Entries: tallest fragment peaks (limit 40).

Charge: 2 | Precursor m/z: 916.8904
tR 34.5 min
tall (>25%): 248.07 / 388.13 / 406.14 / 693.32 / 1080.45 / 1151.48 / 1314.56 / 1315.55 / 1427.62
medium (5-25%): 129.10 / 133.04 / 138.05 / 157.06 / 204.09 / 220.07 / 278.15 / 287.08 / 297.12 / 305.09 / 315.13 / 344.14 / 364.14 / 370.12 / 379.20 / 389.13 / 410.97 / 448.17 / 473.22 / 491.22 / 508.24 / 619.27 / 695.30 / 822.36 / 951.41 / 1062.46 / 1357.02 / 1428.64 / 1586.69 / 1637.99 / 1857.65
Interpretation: C(+57.02)SGTIYAEEEGQETMK - high
PTMs: carbamidomethylation on C1
Theoretical neutral mass: 1831.7604 Da
Intensity explained: 60%
Taxon: Homo sapiens
Observed mass: 1831.766 Da
Residues the ladder does not order: C1-S2, I5-Y6, G11-Q12, M15-K16
Explained peaks: y1-H2O 129.10; a1 133.04; a2 220.07; b2 248.07; y2 278.15; b3-H2O 287.08; b3 305.09; y3 379.20; b4-H2O 388.13; b4 406.14; y4 508.24; y5-NH3 619.27; y6 693.32; y7 822.36; y8 951.41; y9 1080.45; y10 1151.48; y12 1427.62

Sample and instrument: Species of origin: Homo sapiens. Recorded for this sample: material: urine; method: MStern blot, Q Exactive, 75 min gradient, DDA. Peptides were generated by digestion with trypsin. Fragment ions were generated by HCD.